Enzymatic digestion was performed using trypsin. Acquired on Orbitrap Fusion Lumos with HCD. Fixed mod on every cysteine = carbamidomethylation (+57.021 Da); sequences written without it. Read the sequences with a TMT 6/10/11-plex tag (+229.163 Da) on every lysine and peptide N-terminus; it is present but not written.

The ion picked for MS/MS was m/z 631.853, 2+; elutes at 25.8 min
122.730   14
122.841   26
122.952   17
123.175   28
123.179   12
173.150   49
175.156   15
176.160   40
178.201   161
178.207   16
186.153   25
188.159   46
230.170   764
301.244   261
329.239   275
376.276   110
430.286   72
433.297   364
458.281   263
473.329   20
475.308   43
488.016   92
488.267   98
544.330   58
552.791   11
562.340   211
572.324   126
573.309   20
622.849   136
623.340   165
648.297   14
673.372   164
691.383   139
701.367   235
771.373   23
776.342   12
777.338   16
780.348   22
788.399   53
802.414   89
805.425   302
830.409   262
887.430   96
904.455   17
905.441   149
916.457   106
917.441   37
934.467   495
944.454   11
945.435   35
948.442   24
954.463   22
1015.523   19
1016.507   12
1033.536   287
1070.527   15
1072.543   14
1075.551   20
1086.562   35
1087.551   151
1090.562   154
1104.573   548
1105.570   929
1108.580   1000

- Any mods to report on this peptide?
  Nope.

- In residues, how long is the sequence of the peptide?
  It has 7 residues.

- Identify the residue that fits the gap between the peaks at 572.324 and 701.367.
  The separation is 129.043, consistent with glutamate (E) at residue mass 129.043.

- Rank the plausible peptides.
  VENEEGK
Match confidence: 0.99

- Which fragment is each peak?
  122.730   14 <unknown>
122.841   26 <unknown>
122.952   17 <unknown>
123.175   28 <unknown>
123.179   12 <unknown>
173.150   49 <unknown>
175.156   15 <unknown>
176.160   40 <unknown>
178.201   161 <unknown>
178.207   16 <unknown>
186.153   25 <unknown>
188.159   46 <unknown>
230.170   764 <tag ion>
301.244   261 <a1+>
329.239   275 <b1+>
376.276   110 <y1+>
430.286   72 <a2+>
433.297   364 <y2+>
458.281   263 <b2+>
473.329   20 <unknown>
475.308   43 <unknown>
488.016   92 <unknown>
488.267   98 <unknown>
544.330   58 <a3+>
552.791   11 <unknown>
562.340   211 <y3+>
572.324   126 <b3+>
573.309   20 <unknown>
622.849   136 <precursor-H2O++>
623.340   165 <precursor-NH3++>
648.297   14 <unknown>
673.372   164 <y4-H2O+>
691.383   139 <y4+>
701.367   235 <b4+>
771.373   23 <unknown>
776.342   12 <unknown>
777.338   16 <unknown>
780.348   22 <unknown>
788.399   53 <y5-NH3+>
802.414   89 <a5+>
805.425   302 <y5+>
830.409   262 <b5+>
887.430   96 <b6+>
904.455   17 <unknown>
905.441   149 <unknown>
916.457   106 <y6-H2O+>
917.441   37 <y6-NH3+>
934.467   495 <y6+>
944.454   11 <unknown>
945.435   35 <unknown>
948.442   24 <unknown>
954.463   22 <unknown>
1015.523   19 <unknown>
1016.507   12 <unknown>
1033.536   287 <unknown>
1070.527   15 <unknown>
1072.543   14 <unknown>
1075.551   20 <unknown>
1086.562   35 <unknown>
1087.551   151 <unknown>
1090.562   154 <unknown>
1104.573   548 <unknown>
1105.570   929 <unknown>
1108.580   1000 <unknown>